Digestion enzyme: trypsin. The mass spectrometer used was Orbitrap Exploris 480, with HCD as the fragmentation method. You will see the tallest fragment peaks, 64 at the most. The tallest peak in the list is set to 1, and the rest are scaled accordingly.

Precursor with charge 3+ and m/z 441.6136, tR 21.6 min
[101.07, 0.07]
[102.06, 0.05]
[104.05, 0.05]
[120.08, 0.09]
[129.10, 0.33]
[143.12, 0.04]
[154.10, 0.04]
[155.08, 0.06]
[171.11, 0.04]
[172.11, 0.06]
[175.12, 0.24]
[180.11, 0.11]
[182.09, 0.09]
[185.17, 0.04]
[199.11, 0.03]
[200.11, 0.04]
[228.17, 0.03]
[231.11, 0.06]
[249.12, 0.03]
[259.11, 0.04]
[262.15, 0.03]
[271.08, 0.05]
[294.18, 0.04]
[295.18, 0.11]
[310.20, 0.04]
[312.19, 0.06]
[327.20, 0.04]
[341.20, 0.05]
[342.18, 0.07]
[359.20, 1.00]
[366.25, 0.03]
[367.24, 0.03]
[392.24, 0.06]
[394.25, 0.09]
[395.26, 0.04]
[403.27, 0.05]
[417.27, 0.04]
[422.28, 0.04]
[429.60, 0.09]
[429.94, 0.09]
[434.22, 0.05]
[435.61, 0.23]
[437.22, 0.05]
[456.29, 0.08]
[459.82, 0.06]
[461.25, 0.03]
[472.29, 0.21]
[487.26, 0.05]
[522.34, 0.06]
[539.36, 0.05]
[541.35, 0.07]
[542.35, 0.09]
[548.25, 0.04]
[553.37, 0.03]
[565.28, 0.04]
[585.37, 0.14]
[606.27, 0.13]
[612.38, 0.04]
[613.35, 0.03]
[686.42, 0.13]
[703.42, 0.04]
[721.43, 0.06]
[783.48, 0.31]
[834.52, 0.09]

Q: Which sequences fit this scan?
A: QALVKPTLIPSR (confidence 99%)

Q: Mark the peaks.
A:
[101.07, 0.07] a1
[102.06, 0.05] ?
[104.05, 0.05] ?
[120.08, 0.09] ?
[129.10, 0.33] ?
[143.12, 0.04] ?
[154.10, 0.04] ?
[155.08, 0.06] ?
[171.11, 0.04] internal-PT-CO
[172.11, 0.06] a2
[175.12, 0.24] y1
[180.11, 0.11] y3 2+
[182.09, 0.09] b2-H2O
[185.17, 0.04] ?
[199.11, 0.03] internal-PT
[200.11, 0.04] b2
[228.17, 0.03] internal-VK
[231.11, 0.06] ?
[249.12, 0.03] ?
[259.11, 0.04] ?
[262.15, 0.03] y2
[271.08, 0.05] ?
[294.18, 0.04] internal-PTL-H2O
[295.18, 0.11] b3-H2O
[310.20, 0.04] b6-H2O 2+
[312.19, 0.06] internal-PTL
[327.20, 0.04] internal-KPT
[341.20, 0.05] y3-H2O
[342.18, 0.07] y3-NH3
[359.20, 1.00] y3
[366.25, 0.03] ?
[367.24, 0.03] ?
[392.24, 0.06] y7 2+
[394.25, 0.09] b4-H2O
[395.26, 0.04] ?
[403.27, 0.05] ?
[417.27, 0.04] b8-H2O 2+
[422.28, 0.04] ?
[429.60, 0.09] ?
[429.94, 0.09] ?
[434.22, 0.05] ?
[435.61, 0.23] precursor-H2O 3+
[437.22, 0.05] ?
[456.29, 0.08] y8 2+
[459.82, 0.06] ?
[461.25, 0.03] ?
[472.29, 0.21] y4
[487.26, 0.05] ?
[522.34, 0.06] b5-H2O
[539.36, 0.05] ?
[541.35, 0.07] ?
[542.35, 0.09] ?
[548.25, 0.04] ?
[553.37, 0.03] ?
[565.28, 0.04] ?
[585.37, 0.14] y5
[606.27, 0.13] ?
[612.38, 0.04] ?
[613.35, 0.03] ?
[686.42, 0.13] y6
[703.42, 0.04] ?
[721.43, 0.06] b7-NH3
[783.48, 0.31] y7
[834.52, 0.09] b8-NH3

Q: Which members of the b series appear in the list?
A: b2.

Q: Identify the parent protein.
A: Damage-control phosphatase ARMT1-like metal-binding domain-containing protein (C3Y92_06435, A0A4P6HJ70, Solidesulfovibrio carbinolicus), residues 122 to 133.

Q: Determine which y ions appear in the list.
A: y1, y2, y3, y4, y5, y6, y7 and y8.